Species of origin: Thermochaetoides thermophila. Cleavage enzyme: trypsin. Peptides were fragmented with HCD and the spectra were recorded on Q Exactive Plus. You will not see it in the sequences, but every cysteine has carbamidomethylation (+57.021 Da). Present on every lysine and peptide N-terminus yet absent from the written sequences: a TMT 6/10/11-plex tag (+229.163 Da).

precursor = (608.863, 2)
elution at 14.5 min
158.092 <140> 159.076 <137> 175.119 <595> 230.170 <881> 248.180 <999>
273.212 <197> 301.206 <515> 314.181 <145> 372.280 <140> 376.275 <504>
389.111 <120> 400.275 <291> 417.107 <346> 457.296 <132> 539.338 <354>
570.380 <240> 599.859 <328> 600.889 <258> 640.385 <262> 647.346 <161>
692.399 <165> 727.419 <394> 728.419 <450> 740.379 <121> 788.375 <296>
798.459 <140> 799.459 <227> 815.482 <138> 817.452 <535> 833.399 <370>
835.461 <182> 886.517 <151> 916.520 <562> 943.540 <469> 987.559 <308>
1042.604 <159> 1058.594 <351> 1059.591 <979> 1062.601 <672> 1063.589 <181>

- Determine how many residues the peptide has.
  The peptide is 11 residues long.

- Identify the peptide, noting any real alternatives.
  AVGLASSAGVR (firm, 99%)

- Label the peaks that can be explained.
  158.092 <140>[y1-NH3] 159.076 <137>[?] 175.119 <595>[y1] 230.170 <881>[cleaved tag] 248.180 <999>[?]
273.212 <197>[a1] 301.206 <515>[b1] 314.181 <145>[y3-NH3] 372.280 <140>[a2] 376.275 <504>[?]
389.111 <120>[?] 400.275 <291>[b2] 417.107 <346>[?] 457.296 <132>[b3] 539.338 <354>[?]
570.380 <240>[b4] 599.859 <328>[precursor-H2O 2+] 600.889 <258>[?] 640.385 <262>[?] 647.346 <161>[y7]
692.399 <165>[?] 727.419 <394>[?] 728.419 <450>[?] 740.379 <121>[?] 788.375 <296>[?]
798.459 <140>[?] 799.459 <227>[?] 815.482 <138>[b7] 817.452 <535>[y9] 833.399 <370>[?]
835.461 <182>[?] 886.517 <151>[b8] 916.520 <562>[y10] 943.540 <469>[b9] 987.559 <308>[?]
1042.604 <159>[b10] 1058.594 <351>[?] 1059.591 <979>[?] 1062.601 <672>[?] 1063.589 <181>[?]

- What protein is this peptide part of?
  FAD-binding FR-type domain-containing protein (CTHT_0067640, G0SGU8, Chaetomium thermophilum), residues 310 to 320.

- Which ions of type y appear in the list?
  y1, y7, y9 and y10.

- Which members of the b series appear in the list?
  b1, b2, b3, b4, b7, b8, b9 and b10.